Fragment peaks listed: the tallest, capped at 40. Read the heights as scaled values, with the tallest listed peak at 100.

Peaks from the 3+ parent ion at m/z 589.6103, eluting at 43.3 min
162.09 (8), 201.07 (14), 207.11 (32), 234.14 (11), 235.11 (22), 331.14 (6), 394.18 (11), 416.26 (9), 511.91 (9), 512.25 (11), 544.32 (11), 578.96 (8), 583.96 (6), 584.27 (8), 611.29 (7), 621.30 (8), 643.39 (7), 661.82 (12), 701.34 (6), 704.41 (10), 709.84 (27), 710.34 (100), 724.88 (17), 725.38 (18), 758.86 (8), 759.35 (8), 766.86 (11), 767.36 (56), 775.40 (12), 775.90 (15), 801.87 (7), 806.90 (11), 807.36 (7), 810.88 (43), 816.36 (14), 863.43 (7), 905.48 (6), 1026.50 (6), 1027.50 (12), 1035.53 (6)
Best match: FSNPTGHYELNLC(+57.02)SK, very strong
Molecular formula: C77H115N21O25S; Calculated monoisotopic mass: 1765.8094 Da; Mass error: -0.2 ppm; Intensity explained: 23%; Backbone bonds with an ion: 7 of 14; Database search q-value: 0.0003; From protein: DUF4476 domain-containing protein (CHLRE_10g424600v5, A0A2K3D9F4); Neutral mass: 1765.809 Da; Residues the ladder does not order: F1-S2, P4-H7, E9-L10, N11-L12, S14-K15
Peak annotations: y2 234.14, y3 394.18, y5 621.30, y7 863.43, y8 1026.50, y12^2 709.84, y13^2 766.86, b2 235.11, b3-H2O 331.14, a2 207.11

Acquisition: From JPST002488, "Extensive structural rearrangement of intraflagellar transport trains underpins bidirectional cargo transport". Sample source (organism): Chlamydomonas reinhardtii. The sample: strain: CC-4422 (dhc1b-3, mt+); genotype: dhc1b-3 temperature-sensitive dynein-2 heavy chain mutant; material: cilia; treatment: 34 °C for 10 hours, in situ DSSO cross-linking; medium: Tris-acetate-phosphate (TAP); extract: DSSO cross-linked peptides, size exclusion chromatography fraction; fraction: SEC B12. Digestion protease: trypsin. Data acquired on Orbitrap Eclipse.